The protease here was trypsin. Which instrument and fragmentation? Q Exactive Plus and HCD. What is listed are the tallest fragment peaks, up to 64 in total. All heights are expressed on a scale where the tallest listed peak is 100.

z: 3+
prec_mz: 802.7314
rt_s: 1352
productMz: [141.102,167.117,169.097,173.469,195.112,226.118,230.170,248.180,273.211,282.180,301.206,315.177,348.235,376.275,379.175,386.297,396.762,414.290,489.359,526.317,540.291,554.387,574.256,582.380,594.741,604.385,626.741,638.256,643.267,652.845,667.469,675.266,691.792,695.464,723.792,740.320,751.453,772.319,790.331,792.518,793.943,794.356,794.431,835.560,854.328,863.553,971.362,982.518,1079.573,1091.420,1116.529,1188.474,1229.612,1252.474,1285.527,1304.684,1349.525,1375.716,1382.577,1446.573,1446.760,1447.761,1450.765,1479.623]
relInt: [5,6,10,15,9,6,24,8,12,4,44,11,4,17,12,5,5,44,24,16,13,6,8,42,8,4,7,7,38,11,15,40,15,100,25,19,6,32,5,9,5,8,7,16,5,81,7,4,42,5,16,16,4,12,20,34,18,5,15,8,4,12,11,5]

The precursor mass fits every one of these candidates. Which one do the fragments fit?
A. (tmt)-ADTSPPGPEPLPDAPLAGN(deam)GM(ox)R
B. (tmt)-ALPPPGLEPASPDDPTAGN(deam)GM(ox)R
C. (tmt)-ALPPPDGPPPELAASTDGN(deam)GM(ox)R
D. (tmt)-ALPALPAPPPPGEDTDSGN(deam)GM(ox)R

Answer: D ((tmt)-ALPALPAPPPPGEDTDSGN(deam)GM(ox)R).

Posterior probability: 98%
Ions assigned: int PA-CO at 141.102; int PP-CO at 167.117; int PA at 169.097; int PP at 195.112; tag ion at 230.170; a1 at 273.211; int LPA at 282.180; b1 at 301.206; y3-CH4SO at 315.177; y3 at 379.175; a2 at 386.297; b2 at 414.290; a4 at 554.387; y6-CH4SO at 574.256; b4 at 582.380; y12-CH4SO++ at 594.741; y12++ at 626.741; y6 at 638.256; y13-CH4SO++ at 643.267; a5 at 667.469; y13++ at 675.266; y14-CH4SO++ at 691.792; b5 at 695.464; y14++ at 723.792; y15-CH4SO++ at 740.320; y15++ at 772.319; y8-CH4SO at 790.331; b6 at 792.518; a7 at 835.560; y8 at 854.328; b7 at 863.553; y11-CH4SO at 1091.420; y12-CH4SO at 1188.474; y12 at 1252.474; y13-CH4SO at 1285.527; y13 at 1349.525; y14-CH4SO at 1382.577; y14 at 1446.573; y15-CH4SO at 1479.623